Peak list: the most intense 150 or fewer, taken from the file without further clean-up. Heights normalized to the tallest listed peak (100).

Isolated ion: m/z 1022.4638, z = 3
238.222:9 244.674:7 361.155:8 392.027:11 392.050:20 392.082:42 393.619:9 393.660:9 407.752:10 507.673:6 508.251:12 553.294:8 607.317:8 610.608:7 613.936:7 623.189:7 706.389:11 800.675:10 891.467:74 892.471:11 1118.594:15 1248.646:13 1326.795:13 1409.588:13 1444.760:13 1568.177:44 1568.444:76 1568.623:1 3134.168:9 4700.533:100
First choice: YDSFDFC(+57.02)SLSSEPSPVENLGQVVFGER
Conf.: 60%
Could also be: something else 40%
Neutral mass: 3064.370 Da
Fragment matches: int(C(+57.02)SL) (361.155), y4 (508.251), int(PVENL) (553.294), y5 (607.317), y6 (706.389), y8 (891.467), y8+i (892.471), y10 (1118.594)

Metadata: The sample material stems from Schistosoma mansoni. Conditions of this sample: material: esophageal fragment of adult worm; time: adult, 45 days after mouse infection. The peptides result from digestion with trypsin. The instrument used was Q Exactive HF.